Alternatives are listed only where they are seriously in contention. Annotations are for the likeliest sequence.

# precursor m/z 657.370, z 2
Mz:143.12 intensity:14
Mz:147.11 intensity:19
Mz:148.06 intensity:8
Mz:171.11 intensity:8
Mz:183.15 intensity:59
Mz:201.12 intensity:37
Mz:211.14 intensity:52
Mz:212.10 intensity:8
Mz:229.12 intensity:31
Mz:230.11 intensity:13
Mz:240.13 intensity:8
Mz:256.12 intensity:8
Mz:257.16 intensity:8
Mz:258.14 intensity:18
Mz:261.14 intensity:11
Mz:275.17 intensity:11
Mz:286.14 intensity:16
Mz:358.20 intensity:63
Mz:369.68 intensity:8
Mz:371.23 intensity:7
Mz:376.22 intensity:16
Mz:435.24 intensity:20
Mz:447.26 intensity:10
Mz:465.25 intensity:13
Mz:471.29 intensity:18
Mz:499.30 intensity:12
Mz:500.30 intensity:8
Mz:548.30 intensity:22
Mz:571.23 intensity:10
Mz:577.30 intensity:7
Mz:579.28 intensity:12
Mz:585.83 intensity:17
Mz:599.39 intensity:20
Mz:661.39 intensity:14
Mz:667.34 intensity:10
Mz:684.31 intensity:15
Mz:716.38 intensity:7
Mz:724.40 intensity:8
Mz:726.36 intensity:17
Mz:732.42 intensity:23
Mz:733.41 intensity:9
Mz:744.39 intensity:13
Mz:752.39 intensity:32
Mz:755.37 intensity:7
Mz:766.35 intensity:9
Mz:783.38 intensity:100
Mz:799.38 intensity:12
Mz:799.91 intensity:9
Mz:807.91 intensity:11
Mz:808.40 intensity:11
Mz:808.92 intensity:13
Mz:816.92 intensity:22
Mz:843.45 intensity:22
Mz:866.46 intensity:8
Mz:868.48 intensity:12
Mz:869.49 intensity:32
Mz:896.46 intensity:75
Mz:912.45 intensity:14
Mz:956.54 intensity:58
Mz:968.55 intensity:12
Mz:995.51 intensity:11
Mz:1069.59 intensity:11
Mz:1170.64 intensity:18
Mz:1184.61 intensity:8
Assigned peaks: {"147.11": "y1 +K", "275.17": "y2 +Q", "376.22": "y3 +T", "447.26": "y4 +A", "548.30": "y5 +T", "661.39": "y6 +I", "732.42": "y7 +A", "869.49": "y8 +H", "435.24": "y8^2", "968.55": "y9 +V", "1069.59": "y10 +T", "257.16": "y2-H2O", "258.14": "y2-NH3", "358.20": "y7-NH3^2"}
What it could be: {"MITVHAITATQK": 0.90}
Theoretical neutral mass: 1312.7173 Da; Share of listed intensity explained: 23%; Backbone bonds with an ion: 10 of 11; Peptide ends: one end was not made by the enzyme

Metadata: The sample was sourced from Cricetulus griseus. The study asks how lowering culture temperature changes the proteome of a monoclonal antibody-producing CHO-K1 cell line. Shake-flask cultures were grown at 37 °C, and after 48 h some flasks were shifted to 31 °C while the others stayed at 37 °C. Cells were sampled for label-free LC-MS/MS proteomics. The sample: strain: CHO-K1 (monoclonal antibody producing); material: cells; medium: SFM-II; treatment: 37 °C (no shift). Proteins were subjected to digestion with trypsin. Instrument: Orbitrap Eclipse, HCD.